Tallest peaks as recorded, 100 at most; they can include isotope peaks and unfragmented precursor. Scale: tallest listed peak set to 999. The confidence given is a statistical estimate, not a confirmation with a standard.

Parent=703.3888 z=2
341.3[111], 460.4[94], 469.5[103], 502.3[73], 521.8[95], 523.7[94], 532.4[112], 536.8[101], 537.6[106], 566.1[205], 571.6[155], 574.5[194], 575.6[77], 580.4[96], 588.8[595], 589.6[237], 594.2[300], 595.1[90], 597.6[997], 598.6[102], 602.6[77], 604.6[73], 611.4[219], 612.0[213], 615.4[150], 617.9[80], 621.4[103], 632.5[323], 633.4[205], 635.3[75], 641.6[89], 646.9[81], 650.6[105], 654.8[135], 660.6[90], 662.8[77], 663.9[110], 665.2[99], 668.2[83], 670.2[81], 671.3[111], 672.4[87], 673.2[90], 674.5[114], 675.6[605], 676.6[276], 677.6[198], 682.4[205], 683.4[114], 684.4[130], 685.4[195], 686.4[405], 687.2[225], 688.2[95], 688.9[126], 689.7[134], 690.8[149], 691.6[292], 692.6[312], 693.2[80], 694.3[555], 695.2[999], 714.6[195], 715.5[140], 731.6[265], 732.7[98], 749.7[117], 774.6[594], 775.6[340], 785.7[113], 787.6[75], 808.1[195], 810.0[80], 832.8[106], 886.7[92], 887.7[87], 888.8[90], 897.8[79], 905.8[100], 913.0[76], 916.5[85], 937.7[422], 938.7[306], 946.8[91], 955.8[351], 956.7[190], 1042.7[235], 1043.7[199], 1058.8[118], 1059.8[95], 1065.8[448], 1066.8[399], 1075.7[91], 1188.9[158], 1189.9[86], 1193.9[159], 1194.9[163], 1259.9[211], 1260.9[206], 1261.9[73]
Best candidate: VIQQYVTNELAK, 99%
Modified residues: none; Chemical formula: C63H104N16O20; Theoretical neutral mass: 1404.7613 Da; Precursor error: +1.3 ppm; Cleavages seen: 10 of 11; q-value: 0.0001; Order taken from the database: V1-I2
Peak identities: 341.3: b3; 460.4: y4; 469.5: b4; 574.5: y5; 575.6: y5 13C; 597.6: y10^2; 604.6: a5; 615.4: b5-NH3; 632.5: b5; 675.6: y6; 676.6: y6 13C; 694.3: precursor-H2O^2; 714.6: b6-NH3; 731.6: b6; 732.7: b6 13C; 774.6: y7; 775.6: y7 13C; 937.7: y8; 938.7: y8 13C; 1065.8: y9; 1075.7: b9; 1188.9: b10; 1189.9: b10 13C; 1193.9: y10; 1259.9: b11; 1260.9: b11 13C

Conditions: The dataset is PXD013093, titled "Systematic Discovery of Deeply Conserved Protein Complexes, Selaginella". The sample material stems from Selaginella moellendorffii. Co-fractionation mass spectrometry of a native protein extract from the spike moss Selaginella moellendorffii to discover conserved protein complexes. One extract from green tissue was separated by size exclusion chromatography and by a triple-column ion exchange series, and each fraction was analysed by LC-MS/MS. Sample details: run type: fraction series; material: green tissue; extract: native protein extract, size exclusion chromatography; fraction: SEC fraction 20. For digestion, trypsin was used. MS instrument: Orbitrap Fusion Lumos. Fragment m/z values are accurate only to about 0.5.